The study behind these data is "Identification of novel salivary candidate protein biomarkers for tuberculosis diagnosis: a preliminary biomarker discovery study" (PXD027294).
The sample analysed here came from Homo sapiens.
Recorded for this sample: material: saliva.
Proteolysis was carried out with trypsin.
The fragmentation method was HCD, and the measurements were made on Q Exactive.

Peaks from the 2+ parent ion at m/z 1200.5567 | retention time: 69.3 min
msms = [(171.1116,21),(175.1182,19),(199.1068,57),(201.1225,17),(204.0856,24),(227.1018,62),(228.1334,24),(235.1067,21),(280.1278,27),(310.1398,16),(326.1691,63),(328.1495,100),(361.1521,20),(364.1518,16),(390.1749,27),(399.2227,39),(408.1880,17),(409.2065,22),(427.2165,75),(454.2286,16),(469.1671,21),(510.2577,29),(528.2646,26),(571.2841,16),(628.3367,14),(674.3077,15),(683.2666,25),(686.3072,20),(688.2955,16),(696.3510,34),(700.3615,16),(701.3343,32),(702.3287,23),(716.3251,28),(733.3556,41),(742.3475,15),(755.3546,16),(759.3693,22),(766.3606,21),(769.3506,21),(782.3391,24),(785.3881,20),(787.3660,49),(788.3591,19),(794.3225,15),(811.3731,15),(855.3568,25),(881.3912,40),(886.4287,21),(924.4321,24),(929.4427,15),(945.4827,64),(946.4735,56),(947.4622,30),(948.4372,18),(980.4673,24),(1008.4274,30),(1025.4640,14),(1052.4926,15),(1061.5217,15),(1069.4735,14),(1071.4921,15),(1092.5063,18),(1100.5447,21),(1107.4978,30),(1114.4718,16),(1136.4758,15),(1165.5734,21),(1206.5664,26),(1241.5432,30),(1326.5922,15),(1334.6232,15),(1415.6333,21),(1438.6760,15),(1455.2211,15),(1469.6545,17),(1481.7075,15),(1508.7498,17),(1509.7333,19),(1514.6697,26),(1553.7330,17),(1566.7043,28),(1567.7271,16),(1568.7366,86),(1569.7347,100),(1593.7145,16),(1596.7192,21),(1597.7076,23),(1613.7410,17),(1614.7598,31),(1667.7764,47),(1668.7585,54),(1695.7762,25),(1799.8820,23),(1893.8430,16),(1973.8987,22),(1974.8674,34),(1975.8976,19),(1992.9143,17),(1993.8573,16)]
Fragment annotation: 328.15 (b3); 427.22 (b4); 326.17 (internal-PEV); 199.11 (b2); 787.37 (b7); 1667.78 (b15); 733.36 (y6); 399.22 (a4); 510.26 (b5-H2O); 716.33 (y6-NH3); 280.13 (y2); 390.17 (y3-H2O); 1514.67 (y13); 528.26 (b5); 1695.78 (y15-NH3); 759.37 (a7); 1973.90 (y17); 409.21 (b4-H2O); 886.43 (b8); 1100.54 (b10); 769.35 (b7-H2O); 469.17 (internal-SHED); 171.11 (a2); 1596.72 (y14-NH3); 361.15 (internal-VTC(cam)); 1092.51 (y19-H2O^2+); 1613.74 (y14); 408.19 (y3); 1992.91 (b18); 1893.84 (b17); 688.30 (b6); 310.14 (b3-H2O); 1114.47 (y9); 454.23 (internal-PEVQ); 1052.49 (b19-NH3^2+)
Interpretation: TPEVTC(cam)VVVDVSHEDPEVQFN
How sure: very high
Theoretical neutral mass: 2399.0951 Da
Share of listed intensity explained: 39%
Bond coverage: 13 of 20
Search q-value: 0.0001
Species: Homo sapiens
Observed mass: 2399.099 Da